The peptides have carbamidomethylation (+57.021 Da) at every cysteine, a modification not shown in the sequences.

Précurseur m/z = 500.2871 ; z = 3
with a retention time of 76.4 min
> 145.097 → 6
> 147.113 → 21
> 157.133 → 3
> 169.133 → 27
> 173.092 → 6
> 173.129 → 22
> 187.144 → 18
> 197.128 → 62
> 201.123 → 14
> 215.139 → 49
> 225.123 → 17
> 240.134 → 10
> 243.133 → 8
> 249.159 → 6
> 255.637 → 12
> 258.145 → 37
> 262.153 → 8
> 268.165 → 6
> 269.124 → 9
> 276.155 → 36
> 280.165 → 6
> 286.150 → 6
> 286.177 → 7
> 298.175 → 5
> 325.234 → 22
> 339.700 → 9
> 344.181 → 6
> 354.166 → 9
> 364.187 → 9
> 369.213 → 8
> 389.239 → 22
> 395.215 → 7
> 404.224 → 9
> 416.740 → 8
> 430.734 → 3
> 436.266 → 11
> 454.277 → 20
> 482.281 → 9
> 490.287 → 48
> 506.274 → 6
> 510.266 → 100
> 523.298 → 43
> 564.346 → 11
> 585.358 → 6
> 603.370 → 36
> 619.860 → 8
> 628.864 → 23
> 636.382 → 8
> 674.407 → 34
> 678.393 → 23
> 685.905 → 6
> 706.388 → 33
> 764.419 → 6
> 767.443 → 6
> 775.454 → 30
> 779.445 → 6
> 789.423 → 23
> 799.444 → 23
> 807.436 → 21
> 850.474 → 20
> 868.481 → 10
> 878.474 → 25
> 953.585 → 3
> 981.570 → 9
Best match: EIERPVTALTIEK
ID confidence: 99%
Modifications: none
Intensity explained: 71%
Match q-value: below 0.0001
Precursor neutral mass: 1497.839 Da
Labelled peaks:
> 145.097 → 6 <int(TA-CO)>
> 147.113 → 21 <y1>
> 157.133 → 3 <n/a>
> 169.133 → 27 <int(PV-CO)>
> 173.092 → 6 <int(TA)>
> 173.129 → 22 <int(VT-CO)>
> 187.144 → 18 <n/a>
> 197.128 → 62 <int(PV)>
> 201.123 → 14 <int(VT)>
> 215.139 → 49 <a2>
> 225.123 → 17 <b2-H2O>
> 240.134 → 10 <n/a>
> 243.133 → 8 <b2>
> 249.159 → 6 <n/a>
> 255.637 → 12 <b4-H2O^2+>
> 258.145 → 37 <y2-H2O>
> 262.153 → 8 <n/a>
> 268.165 → 6 <int(TAL-H2O)>
> 269.124 → 9 <n/a>
> 276.155 → 36 <y2>
> 280.165 → 6 <int(PVT-H2O)>
> 286.150 → 6 <int(ER)>
> 286.177 → 7 <int(TAL)>
> 298.175 → 5 <int(PVT)>
> 325.234 → 22 <n/a>
> 339.700 → 9 <n/a>
> 344.181 → 6 <a3>
> 354.166 → 9 <b3-H2O>
> 364.187 → 9 <n/a>
> 369.213 → 8 <int(PVTA)>
> 389.239 → 22 <y3>
> 395.215 → 7 <n/a>
> 404.224 → 9 <b7-H2O^2+>
> 416.740 → 8 <n/a>
> 430.734 → 3 <n/a>
> 436.266 → 11 <n/a>
> 454.277 → 20 <int(RPVT)>
> 482.281 → 9 <n/a>
> 490.287 → 48 <y4>
> 506.274 → 6 <n/a>
> 510.266 → 100 <b4-H2O>
> 523.298 → 43 <n/a>
> 564.346 → 11 <y10^2+>
> 585.358 → 6 <y5-H2O>
> 603.370 → 36 <y5>
> 619.860 → 8 <y11-H2O^2+>
> 628.864 → 23 <y11^2+>
> 636.382 → 8 <n/a>
> 674.407 → 34 <y6>
> 678.393 → 23 <n/a>
> 685.905 → 6 <n/a>
> 706.388 → 33 <b6-H2O>
> 764.419 → 6 <n/a>
> 767.443 → 6 <n/a>
> 775.454 → 30 <y7>
> 779.445 → 6 <n/a>
> 789.423 → 23 <n/a>
> 799.444 → 23 <n/a>
> 807.436 → 21 <b7-H2O>
> 850.474 → 20 <n/a>
> 868.481 → 10 <n/a>
> 878.474 → 25 <b8-H2O>
> 953.585 → 3 <n/a>
> 981.570 → 9 <n/a>

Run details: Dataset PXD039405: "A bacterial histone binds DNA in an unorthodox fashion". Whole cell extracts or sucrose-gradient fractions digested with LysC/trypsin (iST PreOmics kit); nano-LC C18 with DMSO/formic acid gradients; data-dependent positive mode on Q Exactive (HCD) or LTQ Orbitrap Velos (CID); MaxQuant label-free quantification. Conditions of this sample: organism: Bdellovibrio bacteriovorus; material: cells; extract: whole cell extract; method: Q Exactive, HCD, 120 min gradient. Proteolysis was carried out with trypsin. Fragmented using HCD.